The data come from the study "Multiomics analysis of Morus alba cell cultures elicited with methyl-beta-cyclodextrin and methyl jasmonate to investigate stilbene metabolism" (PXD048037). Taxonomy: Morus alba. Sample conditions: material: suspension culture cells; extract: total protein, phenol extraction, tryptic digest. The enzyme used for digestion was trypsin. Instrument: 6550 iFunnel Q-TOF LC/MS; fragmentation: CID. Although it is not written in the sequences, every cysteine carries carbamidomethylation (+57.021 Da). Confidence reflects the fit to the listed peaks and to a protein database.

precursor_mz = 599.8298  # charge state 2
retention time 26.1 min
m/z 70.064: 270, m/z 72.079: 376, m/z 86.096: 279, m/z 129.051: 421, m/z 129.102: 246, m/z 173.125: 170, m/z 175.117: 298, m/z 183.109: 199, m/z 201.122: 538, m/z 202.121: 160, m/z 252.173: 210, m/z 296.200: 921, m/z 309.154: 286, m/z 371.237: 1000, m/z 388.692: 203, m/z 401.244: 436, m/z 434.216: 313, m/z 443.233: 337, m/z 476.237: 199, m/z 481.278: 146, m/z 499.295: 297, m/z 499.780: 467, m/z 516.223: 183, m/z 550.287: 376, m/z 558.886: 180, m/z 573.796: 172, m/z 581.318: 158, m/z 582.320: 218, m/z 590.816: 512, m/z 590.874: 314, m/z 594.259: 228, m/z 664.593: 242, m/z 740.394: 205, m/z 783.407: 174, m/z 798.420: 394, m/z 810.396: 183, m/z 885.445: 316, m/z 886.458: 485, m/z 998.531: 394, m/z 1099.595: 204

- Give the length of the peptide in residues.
  A total of 11 residues.

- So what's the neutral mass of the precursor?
  It comes to 1197.645 Da, via (m/z − 1.00728) × 2.

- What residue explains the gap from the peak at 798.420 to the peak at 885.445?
  Difference 87.025, in line with serine (S) (residue mass 87.032).

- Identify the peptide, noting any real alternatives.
  VTLSGNQQPVR
Confidence: very strong, 99%

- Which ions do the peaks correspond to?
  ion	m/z
y3	371.237
b3-H2O	296.200
b2	201.122
parent-H2O^2+	590.816
y9^2+	499.780
b4	401.244
y7	798.420
y9	998.531
immonium V	72.079
y10^2+	550.287
y8^2+	443.233
y8	885.445
y8-H2O^2+	434.216
y1	175.117
y4	499.295
immonium L/I	86.096
immonium P	70.064
y10	1099.595
b2-H2O	183.109
b8-H2O	810.396
a2	173.125